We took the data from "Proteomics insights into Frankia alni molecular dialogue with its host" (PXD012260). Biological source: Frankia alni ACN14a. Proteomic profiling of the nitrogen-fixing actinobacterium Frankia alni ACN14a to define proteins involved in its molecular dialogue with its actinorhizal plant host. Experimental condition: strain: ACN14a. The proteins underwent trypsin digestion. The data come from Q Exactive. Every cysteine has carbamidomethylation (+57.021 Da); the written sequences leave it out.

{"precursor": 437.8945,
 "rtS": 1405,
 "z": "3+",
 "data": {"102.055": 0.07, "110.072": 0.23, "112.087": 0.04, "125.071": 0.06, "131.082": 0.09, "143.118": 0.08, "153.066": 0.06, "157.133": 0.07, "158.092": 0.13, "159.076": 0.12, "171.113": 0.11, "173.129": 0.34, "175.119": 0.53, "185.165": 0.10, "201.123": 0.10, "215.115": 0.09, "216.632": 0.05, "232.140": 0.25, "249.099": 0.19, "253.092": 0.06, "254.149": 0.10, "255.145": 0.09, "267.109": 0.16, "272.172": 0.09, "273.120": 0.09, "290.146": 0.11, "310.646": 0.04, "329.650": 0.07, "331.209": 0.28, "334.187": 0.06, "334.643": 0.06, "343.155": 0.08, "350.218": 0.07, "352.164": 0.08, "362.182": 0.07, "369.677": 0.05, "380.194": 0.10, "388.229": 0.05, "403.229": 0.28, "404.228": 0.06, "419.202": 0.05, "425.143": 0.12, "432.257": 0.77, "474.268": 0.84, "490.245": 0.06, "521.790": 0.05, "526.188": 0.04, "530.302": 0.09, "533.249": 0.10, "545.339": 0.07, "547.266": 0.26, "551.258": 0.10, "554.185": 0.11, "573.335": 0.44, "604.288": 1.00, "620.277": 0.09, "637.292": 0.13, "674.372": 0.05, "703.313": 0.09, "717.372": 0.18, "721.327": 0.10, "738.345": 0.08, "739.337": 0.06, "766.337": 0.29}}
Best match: EHLGNSTVALDR
Assignment confidence: 0.99
PTMs: none
Mass error: +2.9 ppm
Share of listed intensity explained: 38%
Cleavages seen: 8 of 11
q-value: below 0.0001
Measured neutral mass: 1310.662 Da
Assignments: 474.268 (y4), 175.119 (y1), 573.335 (y5), 403.229 (y3), 110.072 (imm. H), 249.099 (b2-H2O), 267.109 (b2), 158.092 (y1-NH3), 290.146 (y2), 380.194 (b3), 533.249 (b5-H2O), 721.327 (b7-H2O), 551.258 (b5), 620.277 (b6-H2O), 273.120 (y2-NH3), 102.055 (a1), 362.182 (b3-H2O), 739.337 (b7), 419.202 (b4-H2O), 112.087 (imm. R-NH3), 310.646 (b6-H2O^2)
Probable second peptide in the scan: IVHDGDEITVGR (3+), giving 232.140 (y2), 331.209 (y3), 350.218 (b3), 432.257 (y4), 545.339 (y5), 637.292 (b6), 766.337 (b7)